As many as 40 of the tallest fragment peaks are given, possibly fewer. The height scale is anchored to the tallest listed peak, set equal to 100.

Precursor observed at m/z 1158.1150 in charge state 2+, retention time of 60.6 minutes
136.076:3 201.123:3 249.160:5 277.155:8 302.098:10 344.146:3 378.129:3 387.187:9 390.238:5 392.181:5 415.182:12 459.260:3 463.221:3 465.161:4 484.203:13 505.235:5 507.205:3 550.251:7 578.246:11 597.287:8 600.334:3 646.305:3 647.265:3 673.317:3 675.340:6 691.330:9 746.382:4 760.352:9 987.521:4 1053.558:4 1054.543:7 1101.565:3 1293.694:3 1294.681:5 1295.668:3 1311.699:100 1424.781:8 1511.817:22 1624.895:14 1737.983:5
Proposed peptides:
- ADDIYILSIPLNQLAGLSNER [almost certain]
Elemental formula: C102H167N27O34
Error: -0.6 ppm
Matched intensity: 80%
Bond coverage: 11 of 20
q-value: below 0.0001
Neutral mass: 2314.215 Da
Residues the ladder does not order: A1-D3, P10-N12, Q13-L14, G16-L17, S18-R21
Peak identities: 505.24 (y4), 675.34 (y6), 746.38 (y7), 987.52 (y9), 1311.70 (y12), 1424.78 (y13), 1511.82 (y14), 1624.90 (y15), 1737.98 (y16), 302.10 (b3), 415.18 (b4), 578.25 (b5), 691.33 (b6), 1293.69 (y12-H2O), 1294.68 (y12-NH3), 673.32 (b6-H2O), 387.19 (a4), 550.25 (a5), 201.12 (int. LS), 249.16 (int. IY-CO), 277.16 (int. IY), 344.15 (int. DDI), 390.24 (int. IYI), 392.18 (int. DIY), 507.21 (int. DDIY), 136.08 (Y immonium)

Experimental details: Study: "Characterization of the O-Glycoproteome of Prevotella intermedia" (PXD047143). Sample from Prevotella intermedia ATCC 25611 = DSM 20706. Sample details: strain: ATCC 25611. Digestion was done with trypsin. Instrument = Orbitrap Fusion Lumos.